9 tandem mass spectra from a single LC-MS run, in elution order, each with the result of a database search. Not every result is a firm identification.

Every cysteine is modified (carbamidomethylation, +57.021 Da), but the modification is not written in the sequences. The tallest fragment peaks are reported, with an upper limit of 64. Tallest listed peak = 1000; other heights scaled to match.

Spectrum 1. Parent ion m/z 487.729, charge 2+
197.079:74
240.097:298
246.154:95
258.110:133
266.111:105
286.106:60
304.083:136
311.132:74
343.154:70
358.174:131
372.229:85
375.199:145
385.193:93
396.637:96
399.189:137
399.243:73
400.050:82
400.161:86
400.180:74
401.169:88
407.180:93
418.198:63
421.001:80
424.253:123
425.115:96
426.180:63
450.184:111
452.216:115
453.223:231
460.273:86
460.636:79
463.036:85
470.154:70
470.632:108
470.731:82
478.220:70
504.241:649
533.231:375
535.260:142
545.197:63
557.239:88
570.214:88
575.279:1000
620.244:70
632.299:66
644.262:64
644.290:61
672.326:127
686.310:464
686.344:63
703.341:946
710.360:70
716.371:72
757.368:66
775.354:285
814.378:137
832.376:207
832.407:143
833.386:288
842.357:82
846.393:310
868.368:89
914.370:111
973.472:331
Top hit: AAEQAEEAR (very strong)
Elemental formula: C38H63N13O17
Calculated mass: 973.4465 Da
Assigned peaks:
575.279 → y5
703.341 → y6
504.241 → y4
686.310 → y6-NH3
832.376 → y7
375.199 → y3
814.378 → y7-H2O
358.174 → y3-NH3
452.216 → y8++
246.154 → y2
401.169 → internal AEEA
400.180 → b4

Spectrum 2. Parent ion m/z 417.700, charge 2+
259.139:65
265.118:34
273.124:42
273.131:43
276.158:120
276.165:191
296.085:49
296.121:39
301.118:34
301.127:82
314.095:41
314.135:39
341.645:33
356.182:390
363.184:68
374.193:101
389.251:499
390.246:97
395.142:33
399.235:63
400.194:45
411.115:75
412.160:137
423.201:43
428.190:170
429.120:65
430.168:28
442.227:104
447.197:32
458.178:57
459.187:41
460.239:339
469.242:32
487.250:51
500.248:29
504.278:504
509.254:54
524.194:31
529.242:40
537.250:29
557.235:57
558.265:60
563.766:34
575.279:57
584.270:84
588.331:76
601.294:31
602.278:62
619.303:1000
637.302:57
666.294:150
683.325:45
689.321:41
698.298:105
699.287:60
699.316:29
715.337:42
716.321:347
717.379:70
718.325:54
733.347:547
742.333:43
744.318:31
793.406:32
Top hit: TNDDITR (very strong)
Elemental formula: C32H55N11O15
Calculated mass: 833.3879 Da
Assigned peaks:
619.303 → y5
733.347 → y6
504.278 → y4
389.251 → y3
716.321 → y6-NH3
276.165 → y2
429.120 → b4-NH3
259.139 → y2-NH3
602.278 → y5-NH3
487.250 → y4-NH3
715.337 → y6-H2O
314.095 → b3-NH3
601.294 → y5-H2O
Likely interfering peptide: HVHYEKPSEK [z=3] - y2 276.158, y3 363.184, b3 374.193, y4 460.239, y5 588.331, b5 666.294, y6 717.379

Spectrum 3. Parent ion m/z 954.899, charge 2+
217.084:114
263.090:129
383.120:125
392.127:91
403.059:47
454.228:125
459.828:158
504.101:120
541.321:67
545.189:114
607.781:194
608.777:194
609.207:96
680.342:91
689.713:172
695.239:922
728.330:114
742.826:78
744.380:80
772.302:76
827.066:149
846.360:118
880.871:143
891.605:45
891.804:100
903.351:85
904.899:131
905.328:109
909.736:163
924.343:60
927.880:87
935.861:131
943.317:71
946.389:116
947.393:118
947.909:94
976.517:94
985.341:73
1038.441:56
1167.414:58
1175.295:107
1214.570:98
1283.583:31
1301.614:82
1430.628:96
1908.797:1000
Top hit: AARLESDNEDLSESEED (strong)
Elemental formula: C74H117N21O38
Calculated mass: 1907.7868 Da
Assigned peaks:
1908.797 → parent
695.239 → y6
607.781 → b11++
263.090 → y2
946.389 → parent-NH3++
905.328 → y8-H2O
1214.570 → b11
1430.628 → b13
392.127 → y3
1301.614 → b12
1283.583 → b12-H2O

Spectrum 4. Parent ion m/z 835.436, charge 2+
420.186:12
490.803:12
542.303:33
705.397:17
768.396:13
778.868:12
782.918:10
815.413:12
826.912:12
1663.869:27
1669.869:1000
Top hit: MEATVLTRPEGAAPAR (weak)
Assigned peaks:
1669.869 → parent
542.303 → y6
705.397 → y14++
768.396 → y8
826.912 → parent-NH3++

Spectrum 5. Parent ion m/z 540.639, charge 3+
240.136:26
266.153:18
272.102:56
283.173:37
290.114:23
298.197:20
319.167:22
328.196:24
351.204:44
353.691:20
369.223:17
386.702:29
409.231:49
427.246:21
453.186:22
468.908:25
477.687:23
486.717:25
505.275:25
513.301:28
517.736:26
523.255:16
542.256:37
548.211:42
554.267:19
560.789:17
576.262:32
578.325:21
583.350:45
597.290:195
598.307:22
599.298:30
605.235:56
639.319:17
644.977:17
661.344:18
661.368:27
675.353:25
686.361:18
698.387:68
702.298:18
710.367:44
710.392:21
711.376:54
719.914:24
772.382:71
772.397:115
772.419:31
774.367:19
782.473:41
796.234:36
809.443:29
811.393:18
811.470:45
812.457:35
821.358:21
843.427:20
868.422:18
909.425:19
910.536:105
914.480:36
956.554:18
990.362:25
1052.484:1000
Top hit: GGALGVKDIVLGMPHR (strong)
Elemental formula: C71H122N22O19S
Calculated mass: 1618.8977 Da
Assigned peaks:
597.290 → y5
910.536 → b10
698.387 → b8
409.231 → y3
811.470 → b9
583.350 → b7
710.367 → y6
283.173 → b7-H2O++
809.443 → y7
661.368 → y12++
523.255 → y4-NH3

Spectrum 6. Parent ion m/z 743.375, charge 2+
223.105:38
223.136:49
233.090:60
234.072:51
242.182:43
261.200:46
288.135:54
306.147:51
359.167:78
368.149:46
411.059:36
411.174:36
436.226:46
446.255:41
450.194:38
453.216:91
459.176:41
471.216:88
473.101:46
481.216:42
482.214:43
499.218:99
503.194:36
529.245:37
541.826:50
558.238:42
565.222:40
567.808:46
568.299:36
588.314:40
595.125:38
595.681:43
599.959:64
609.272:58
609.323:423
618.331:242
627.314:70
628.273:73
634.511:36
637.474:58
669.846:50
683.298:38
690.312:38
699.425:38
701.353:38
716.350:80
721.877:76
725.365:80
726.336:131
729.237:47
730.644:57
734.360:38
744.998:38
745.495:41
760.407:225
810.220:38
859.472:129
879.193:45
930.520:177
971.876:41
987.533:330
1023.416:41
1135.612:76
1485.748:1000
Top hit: YSTFGAVEEEILK (very strong)
Elemental formula: C68H104N14O23
Calculated mass: 1484.7399 Da
Assigned peaks:
1485.748 → parent
609.323 → y11-H2O++
987.533 → y9
618.331 → y11++
760.407 → y6
930.520 → y8
726.336 → b7
859.472 → y7
499.218 → b4
233.090 → b2-H2O
609.272 → b6-H2O
288.135 → internal TFG-H2O
306.147 → internal TFG
567.808 → y10++
481.216 → b4-H2O
223.105 → a2
734.360 → parent-H2O++

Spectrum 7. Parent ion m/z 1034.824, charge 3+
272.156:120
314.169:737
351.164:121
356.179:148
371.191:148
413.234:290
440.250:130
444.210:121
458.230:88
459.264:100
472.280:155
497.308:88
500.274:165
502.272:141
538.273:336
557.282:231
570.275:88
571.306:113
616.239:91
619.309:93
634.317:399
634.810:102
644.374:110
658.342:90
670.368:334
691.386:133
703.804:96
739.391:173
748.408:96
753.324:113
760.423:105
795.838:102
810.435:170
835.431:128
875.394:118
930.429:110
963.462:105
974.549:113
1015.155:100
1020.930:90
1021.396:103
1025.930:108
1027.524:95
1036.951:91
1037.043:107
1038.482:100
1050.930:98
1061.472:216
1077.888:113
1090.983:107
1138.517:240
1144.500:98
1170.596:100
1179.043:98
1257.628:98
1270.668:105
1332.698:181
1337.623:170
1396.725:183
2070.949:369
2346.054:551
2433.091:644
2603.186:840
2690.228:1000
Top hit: ALEVSGLSASDVDHFCFPSTFSGMAATVAK (strong)
Elemental formula: C136H208N34O45S2
Calculated mass: 3101.4474 Da
Assigned peaks:
2690.228 → y26
2603.186 → y25
314.169 → b3
2433.091 → y23
2346.054 → y22
634.317 → y13++
670.368 → b7
413.234 → b4
557.282 → b6
739.391 → b8-H2O
810.435 → b9-H2O
500.274 → b5
472.280 → y5-NH3
691.386 → y7
835.431 → y9
272.156 → y6-NH3++
930.429 → y27+++
1170.596 → y12
748.408 → y8

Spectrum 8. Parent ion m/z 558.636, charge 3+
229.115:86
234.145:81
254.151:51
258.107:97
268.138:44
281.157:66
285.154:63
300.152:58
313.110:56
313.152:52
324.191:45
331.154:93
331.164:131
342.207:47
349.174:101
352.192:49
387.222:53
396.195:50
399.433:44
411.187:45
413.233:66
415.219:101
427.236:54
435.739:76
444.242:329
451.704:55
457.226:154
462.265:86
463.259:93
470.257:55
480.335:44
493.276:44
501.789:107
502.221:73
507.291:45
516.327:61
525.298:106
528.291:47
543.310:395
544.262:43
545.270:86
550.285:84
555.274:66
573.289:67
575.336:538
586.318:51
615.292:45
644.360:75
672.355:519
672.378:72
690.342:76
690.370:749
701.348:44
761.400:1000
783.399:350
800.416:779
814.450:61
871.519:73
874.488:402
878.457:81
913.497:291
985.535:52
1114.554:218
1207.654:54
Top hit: KSDLVEQLADLIDSK (very strong)
Elemental formula: C72H124N18O27
Calculated mass: 1672.8883 Da
Assigned peaks:
761.400 → y7
800.416 → b7
690.370 → y6
575.336 → y5
672.355 → b6
874.488 → y8
543.310 → b5
783.399 → b7-NH3
444.242 → b4
913.497 → b8
1114.554 → y10-NH3
457.226 → internal DLVE
331.164 → b3
525.298 → b5-H2O
349.174 → y3
415.219 → internal SDLV
258.107 → internal EQ
462.265 → y4
550.285 → b10++
234.145 → y2
644.360 → a6
672.378 → y12++
313.152 → b3-H2O
985.535 → y9-NH3

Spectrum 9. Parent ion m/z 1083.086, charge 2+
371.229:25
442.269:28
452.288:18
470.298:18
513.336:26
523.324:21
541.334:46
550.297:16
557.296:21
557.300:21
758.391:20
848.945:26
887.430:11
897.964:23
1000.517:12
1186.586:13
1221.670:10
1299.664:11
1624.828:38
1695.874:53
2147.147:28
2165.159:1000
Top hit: VGTLVAPLDLGEIEHAFEVR (strong)
Elemental formula: C98H157N25O30
Calculated mass: 2164.1528 Da
Assigned peaks:
2165.159 → parent
1695.874 → y15
541.334 → b6
1624.828 → y14
513.336 → a6
371.229 → b4
897.964 → y16++
523.324 → b6-H2O
758.391 → y6
452.288 → b5-H2O
470.298 → b5
550.297 → y4
1186.586 → y10
1000.517 → y8
887.430 → y7
1299.664 → y11

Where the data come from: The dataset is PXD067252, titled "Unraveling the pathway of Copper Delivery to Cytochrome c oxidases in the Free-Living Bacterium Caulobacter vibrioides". The analysed material came from Caulobacter vibrioides NA1000. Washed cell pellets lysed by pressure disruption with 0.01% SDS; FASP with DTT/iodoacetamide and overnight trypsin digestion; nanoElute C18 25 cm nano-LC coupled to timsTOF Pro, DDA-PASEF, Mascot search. Conditions of this sample: strain: NA1000; material: whole cells. Proteins were digested with trypsin. Spectra from timsTOF Pro.